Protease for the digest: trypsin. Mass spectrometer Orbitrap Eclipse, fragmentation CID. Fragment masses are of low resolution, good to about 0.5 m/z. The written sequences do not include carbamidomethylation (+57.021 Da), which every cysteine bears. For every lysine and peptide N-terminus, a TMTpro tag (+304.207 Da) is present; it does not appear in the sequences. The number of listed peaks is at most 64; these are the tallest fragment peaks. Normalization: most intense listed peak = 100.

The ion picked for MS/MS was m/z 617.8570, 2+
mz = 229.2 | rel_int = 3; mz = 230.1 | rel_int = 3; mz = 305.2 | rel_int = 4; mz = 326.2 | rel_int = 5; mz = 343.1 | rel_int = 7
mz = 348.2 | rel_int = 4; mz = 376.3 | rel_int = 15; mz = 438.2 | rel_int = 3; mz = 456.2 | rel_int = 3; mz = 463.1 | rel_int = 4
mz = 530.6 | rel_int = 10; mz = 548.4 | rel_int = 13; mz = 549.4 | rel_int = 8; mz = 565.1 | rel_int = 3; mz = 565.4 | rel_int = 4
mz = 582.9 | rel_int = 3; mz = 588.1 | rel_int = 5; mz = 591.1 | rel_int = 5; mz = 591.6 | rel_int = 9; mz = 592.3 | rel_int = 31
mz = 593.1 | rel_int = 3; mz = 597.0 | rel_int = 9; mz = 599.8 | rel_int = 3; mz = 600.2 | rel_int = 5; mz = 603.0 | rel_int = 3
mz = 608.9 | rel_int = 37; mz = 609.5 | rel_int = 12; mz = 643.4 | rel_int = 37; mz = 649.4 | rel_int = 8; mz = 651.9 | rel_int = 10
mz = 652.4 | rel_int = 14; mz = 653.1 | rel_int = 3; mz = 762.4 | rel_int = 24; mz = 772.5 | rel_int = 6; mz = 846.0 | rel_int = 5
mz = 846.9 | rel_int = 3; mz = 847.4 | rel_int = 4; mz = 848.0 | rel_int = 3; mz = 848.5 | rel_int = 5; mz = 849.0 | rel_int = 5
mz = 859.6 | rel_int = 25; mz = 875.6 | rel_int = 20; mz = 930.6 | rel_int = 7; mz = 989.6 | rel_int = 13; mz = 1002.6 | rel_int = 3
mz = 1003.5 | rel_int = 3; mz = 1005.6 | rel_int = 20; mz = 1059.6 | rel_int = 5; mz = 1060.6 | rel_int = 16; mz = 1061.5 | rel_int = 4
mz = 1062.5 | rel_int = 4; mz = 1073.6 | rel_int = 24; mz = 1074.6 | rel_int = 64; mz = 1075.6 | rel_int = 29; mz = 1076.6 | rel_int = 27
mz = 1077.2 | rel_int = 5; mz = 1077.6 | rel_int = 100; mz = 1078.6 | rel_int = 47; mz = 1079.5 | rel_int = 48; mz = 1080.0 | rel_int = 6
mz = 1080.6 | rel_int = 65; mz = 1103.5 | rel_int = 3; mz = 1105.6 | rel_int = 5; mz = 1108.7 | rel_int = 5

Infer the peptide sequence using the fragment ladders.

Neutral precursor mass: 1233.699 Da, from m/z 617.8570 at charge 2+.

Beginning at water plus a proton (19.018), read the y ions from the C-terminus:
y(n) 643.4: +624.4 = residues left unassigned
y(n) 772.5: +129.1 = E
y(n) 859.6: +87.1 = S
MH+ exceeds the last y ion by 375.1, corresponding to A with the terminal +304.21

b series, read from the N-terminus, beginning at a proton (1.007):
b1 376.3: +375.3 = A with the terminal +304.21
b3 592.3: +216.0 = a gap (could be D + T, or E + S, in either order)
b4 649.4: +57.1 = G
b5 762.4: +113.0 = L/I
b6 875.6: +113.2 = L/I
b7 989.6: +114.0 = N
b8 1060.6: +71.0 = A
From the final b ion to the whole peptide (MH+ minus water): 156.1 = R

Result: ASEGLLNAR, 1233.700 Da (calculated). Caveat: nothing in these steps tells L from I.

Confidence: confident, 99%
Fragment assignments:
* 643.4 = y6
* 772.5 = y7
* 859.6 = y8
* 376.3 = b1
* 592.3 = b3
* 649.4 = b4
* 762.4 = b5
* 875.6 = b6
* 989.6 = b7
* 1060.6 = b8
* 229.2 = y2-NH3
* 343.1 = y3-NH3
* 456.2 = y4-NH3
* 348.2 = a1
* 608.9 = prec-H2O²⁺
* 1061.5 = b8 13C